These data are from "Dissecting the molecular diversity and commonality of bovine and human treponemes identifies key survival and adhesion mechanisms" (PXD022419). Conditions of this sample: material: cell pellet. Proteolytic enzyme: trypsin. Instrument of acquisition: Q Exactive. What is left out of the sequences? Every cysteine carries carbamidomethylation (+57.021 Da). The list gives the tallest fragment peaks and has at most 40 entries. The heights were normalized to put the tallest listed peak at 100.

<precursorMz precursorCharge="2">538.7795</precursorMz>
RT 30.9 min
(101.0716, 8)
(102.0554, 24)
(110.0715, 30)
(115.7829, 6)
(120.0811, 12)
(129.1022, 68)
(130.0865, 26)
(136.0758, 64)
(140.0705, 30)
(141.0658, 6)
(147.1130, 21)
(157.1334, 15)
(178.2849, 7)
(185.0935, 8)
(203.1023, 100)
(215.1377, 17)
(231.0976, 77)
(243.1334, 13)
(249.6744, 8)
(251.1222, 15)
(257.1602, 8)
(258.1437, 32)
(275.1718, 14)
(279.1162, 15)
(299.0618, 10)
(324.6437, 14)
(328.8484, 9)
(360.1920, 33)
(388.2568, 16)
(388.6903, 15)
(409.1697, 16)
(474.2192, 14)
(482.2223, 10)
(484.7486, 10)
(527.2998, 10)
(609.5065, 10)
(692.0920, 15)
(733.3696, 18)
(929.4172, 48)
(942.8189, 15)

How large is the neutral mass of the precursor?
The calculation (m/z − 1.00728) × 2 returns 1075.544 Da.

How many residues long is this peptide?
Residue count: 9.

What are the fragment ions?
y1 147.1130
y2 275.1718
y3 388.2568
y6 733.3696
b2 231.0976
y1-H2O 129.1022
y1-NH3 130.0865
y2-H2O 257.1602
y2-NH3 258.1437
a2 203.1023
immonium Q 101.0716
immonium E 102.0554

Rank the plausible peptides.
1. TELESEIQK (99%)

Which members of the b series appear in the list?
b2.